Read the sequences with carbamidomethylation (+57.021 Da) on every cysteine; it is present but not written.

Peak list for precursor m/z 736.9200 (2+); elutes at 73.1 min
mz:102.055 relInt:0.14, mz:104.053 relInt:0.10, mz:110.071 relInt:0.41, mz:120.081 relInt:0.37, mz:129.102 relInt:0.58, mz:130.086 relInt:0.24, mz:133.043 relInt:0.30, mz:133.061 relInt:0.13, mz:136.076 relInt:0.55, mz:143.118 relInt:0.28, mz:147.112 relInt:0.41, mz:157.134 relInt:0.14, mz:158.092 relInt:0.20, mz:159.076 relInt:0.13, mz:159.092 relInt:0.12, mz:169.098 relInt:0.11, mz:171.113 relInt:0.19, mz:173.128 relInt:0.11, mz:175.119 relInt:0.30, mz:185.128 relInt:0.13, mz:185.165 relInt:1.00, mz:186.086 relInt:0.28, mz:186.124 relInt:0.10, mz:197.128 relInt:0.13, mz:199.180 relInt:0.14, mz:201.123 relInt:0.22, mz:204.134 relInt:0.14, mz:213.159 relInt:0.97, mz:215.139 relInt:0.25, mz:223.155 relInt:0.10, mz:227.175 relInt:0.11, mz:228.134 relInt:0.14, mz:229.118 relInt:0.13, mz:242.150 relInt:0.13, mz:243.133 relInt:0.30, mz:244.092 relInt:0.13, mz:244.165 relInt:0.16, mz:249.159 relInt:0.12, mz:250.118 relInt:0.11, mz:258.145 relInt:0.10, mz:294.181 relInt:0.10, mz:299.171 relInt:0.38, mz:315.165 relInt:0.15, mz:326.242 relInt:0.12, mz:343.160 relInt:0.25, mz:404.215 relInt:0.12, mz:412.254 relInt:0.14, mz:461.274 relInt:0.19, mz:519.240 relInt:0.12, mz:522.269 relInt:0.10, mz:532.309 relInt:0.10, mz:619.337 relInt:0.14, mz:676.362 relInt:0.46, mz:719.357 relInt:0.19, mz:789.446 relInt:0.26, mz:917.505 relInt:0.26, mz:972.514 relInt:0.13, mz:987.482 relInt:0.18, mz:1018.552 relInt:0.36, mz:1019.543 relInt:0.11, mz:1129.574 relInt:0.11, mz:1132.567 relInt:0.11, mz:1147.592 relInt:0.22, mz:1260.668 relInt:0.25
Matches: {"VILETGALGSASNIK": 0.99}
Calculated mass: 1471.8246 Da
Explained intensity: 46%
Bond coverage: 10 of 14
Residues the ladder does not order: V1-I2, G6-A7, S12-I14
Ion assignments: imm(E) at 102.055, y1-H2O+ at 129.102, y1-NH3+ at 130.086, y1+ at 147.112, a2+ at 185.165, b2+ at 213.159, internal GAL at 242.150, internal LGS at 258.145, internal GALG at 299.171, internal SNI at 315.165, b3+ at 326.242, y4+ at 461.274, y5+ at 532.309, y6+ at 619.337, y7+ at 676.362, y8+ at 789.446, y10+ at 917.505, y11+ at 1018.552, y12-H2O+ at 1129.574, y12+ at 1147.592, y13+ at 1260.668

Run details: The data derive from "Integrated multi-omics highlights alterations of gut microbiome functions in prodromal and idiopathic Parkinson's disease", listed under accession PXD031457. Conditions of this sample: organism: human gut metagenome; material: feces. Digestion: trypsin. Instrument = Q Exactive HF.